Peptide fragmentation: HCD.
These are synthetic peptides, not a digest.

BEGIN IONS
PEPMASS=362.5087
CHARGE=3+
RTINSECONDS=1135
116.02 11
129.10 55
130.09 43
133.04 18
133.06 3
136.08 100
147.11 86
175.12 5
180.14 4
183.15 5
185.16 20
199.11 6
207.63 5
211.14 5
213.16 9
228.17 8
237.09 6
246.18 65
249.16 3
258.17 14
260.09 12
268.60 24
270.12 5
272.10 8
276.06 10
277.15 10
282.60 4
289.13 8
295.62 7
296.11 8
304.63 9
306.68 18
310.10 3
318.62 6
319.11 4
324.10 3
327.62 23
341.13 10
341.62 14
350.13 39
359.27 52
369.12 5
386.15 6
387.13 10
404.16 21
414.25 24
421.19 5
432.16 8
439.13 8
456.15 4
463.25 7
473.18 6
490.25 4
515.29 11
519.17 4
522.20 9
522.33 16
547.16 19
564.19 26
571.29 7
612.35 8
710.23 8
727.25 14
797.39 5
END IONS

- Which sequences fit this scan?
  C(cam)KDC(cam)YLVK (99%)

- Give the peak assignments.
  y(1) = 147.11 | y(2) = 246.18 | y(3) = 359.27 | y(3)^2+ = 180.14 | y(4) = 522.33 | y(6) = 797.39 | y(7)^2+ = 463.25 | b(2) = 289.13 | b(3) = 404.16 | b(4) = 564.19 | b(4)^2+ = 282.60 | b(5) = 727.25 | y(1)-H2O = 129.10 | y(1)-NH3 = 130.09 | y(2)-H2O = 228.17 | b(2)-NH3 = 272.10 | b(3)-H2O = 386.15 | b(3)-NH3 = 387.13 | b(4)-NH3 = 547.16 | b(5)-NH3 = 710.23 | a(1) = 133.04 | int(LV-CO) = 185.16 | int(LV) = 213.16 | int(YL-CO) = 249.16 | int(DC(cam)) = 276.06 | int(YL) = 277.15 | int(C(cam)Y) = 324.10 | int(DC(cam)Y) = 439.13 | imm Y = 136.08

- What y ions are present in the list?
  y1, y2, y3, y4, y6 and y7.